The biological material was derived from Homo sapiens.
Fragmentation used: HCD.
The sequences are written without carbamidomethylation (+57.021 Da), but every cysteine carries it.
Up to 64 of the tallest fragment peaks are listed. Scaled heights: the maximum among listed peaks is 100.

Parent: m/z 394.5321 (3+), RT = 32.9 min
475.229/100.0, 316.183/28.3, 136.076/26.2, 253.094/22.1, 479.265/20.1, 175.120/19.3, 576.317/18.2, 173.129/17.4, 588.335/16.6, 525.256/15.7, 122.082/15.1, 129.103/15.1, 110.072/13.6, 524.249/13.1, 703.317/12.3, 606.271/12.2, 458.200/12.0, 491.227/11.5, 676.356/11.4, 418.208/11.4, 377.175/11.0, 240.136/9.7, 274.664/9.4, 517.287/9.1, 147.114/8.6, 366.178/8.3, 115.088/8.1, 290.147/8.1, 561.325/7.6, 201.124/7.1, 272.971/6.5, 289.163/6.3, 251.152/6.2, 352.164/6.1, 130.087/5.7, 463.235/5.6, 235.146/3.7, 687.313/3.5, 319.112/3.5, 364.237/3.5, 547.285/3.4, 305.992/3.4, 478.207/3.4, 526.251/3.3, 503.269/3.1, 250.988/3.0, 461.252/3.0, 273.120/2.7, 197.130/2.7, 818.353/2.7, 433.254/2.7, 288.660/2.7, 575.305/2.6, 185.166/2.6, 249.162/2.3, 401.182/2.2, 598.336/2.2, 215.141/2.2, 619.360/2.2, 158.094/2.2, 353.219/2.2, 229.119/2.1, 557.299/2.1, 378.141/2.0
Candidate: LLHDPMGQDR 0.99
PTMs: none
Chemical formula: C49H80N16O16S
Monoisotopic mass: 1180.5659 Da
Cleavages seen: 8 of 9
Source protein: Thioredoxin domain-containing protein 15 (TXNDC15, Q96J42)
Observed mass: 1180.574 Da
Residues whose order the peaks leave open: none
Peak labels:
475.229/100.0 y4, 316.183/28.3 ?, 136.076/26.2 ?, 253.094/22.1 int HD, 479.265/20.1 b4, 175.120/19.3 y1, 576.317/18.2 b5, 173.129/17.4 ?, 588.335/16.6 ?, 525.256/15.7 ?, 122.082/15.1 ?, 129.103/15.1 ?, 110.072/13.6 immonium H, 524.249/13.1 ?, 703.317/12.3 y6, 606.271/12.2 y5, 458.200/12.0 y4-17, 491.227/11.5 ?, 676.356/11.4 ?, 418.208/11.4 y3, 377.175/11.0 ?, 240.136/9.7 b4^2+, 274.664/9.4 ?, 517.287/9.1 ?, 147.114/8.6 ?, 366.178/8.3 int LHD, 115.088/8.1 ?, 290.147/8.1 y2, 561.325/7.6 ?, 201.124/7.1 ?, 272.971/6.5 ?, 289.163/6.3 ?, 251.152/6.2 int LH, 352.164/6.1 y6^2+, 130.087/5.7 ?, 463.235/5.6 int LHDP, 235.146/3.7 ?, 687.313/3.5 ?, 319.112/3.5 ?, 364.237/3.5 b3, 547.285/3.4 ?, 305.992/3.4 ?, 478.207/3.4 y8^2+, 526.251/3.3 ?, 503.269/3.1 ?, 250.988/3.0 ?, 461.252/3.0 b4-18, 273.120/2.7 y2-17, 197.130/2.7 ?, 818.353/2.7 y7, 433.254/2.7 ?, 288.660/2.7 b5^2+, 575.305/2.6 ?, 185.166/2.6 ?, 249.162/2.3 ?, 401.182/2.2 y3-17, 598.336/2.2 ?, 215.141/2.2 ?, 619.360/2.2 ?, 158.094/2.2 y1-17, 353.219/2.2 ?, 229.119/2.1 ?, 557.299/2.1 ?, 378.141/2.0 ?